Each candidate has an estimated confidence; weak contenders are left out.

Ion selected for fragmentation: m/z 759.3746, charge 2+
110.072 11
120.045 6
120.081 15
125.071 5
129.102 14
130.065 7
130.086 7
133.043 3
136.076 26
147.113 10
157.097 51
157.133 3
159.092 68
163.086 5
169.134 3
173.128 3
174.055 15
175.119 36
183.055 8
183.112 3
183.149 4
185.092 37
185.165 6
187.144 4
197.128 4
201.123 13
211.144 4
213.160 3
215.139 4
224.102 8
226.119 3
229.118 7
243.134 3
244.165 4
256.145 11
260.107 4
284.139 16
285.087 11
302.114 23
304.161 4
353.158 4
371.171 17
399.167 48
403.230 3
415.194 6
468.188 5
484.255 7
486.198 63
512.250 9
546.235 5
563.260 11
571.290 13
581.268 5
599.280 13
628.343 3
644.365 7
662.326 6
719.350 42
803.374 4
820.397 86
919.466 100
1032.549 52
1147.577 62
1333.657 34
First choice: SPWDIVTGVC[+57.0215]VER
Certainty: secure, 99%
Molecular formula: C66H104N18O21S | Calculated monoisotopic mass: 1516.7344 Da | Precursor error: +0.2 ppm | Matched intensity: 81% | Backbone bonds with an ion: 11 of 12 | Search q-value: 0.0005
Fragment assignments:
imm(C(cam)) 133.043
a2 157.097
imm(W) 159.092
int(VT-28) 173.128
y1 175.119
int(VT-18) 183.112
b2 185.092
int(IV-28) 185.165
int(VT) 201.123
int(IV) 213.160
int(DI) 229.118
int(PW-28) 256.145
int(VC[+57.0215]) 260.107
int(PW) 284.139
int(WD) 302.114
y2 304.161
b3-18 353.158
b3 371.171
int(PWD) 399.167
y3 403.230
int(WDI) 415.194
b4-18 468.188
b4 486.198
int(PWDI) 512.250
y4-17 546.235
y4 563.260
a5 571.290
b5-18 581.268
b5 599.280
y5 662.326
y6 719.350
y7-17 803.374
y7 820.397
y8 919.466
y9 1032.549
y10 1147.577
y11 1333.657

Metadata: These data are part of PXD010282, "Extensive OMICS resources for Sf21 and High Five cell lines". The study's record names Spodoptera frugiperda and Trichoplusia ni. Recorded for this sample: strain: Sf21; material: cells; extract: tryptic peptides, high pH reversed-phase prefractionated; method: MaxQuant Andromeda peak list, HCD FTMS. Digest: trypsin. Multiply charged fragments may be listed at their singly charged m/z, since the data were charge-deconvoluted.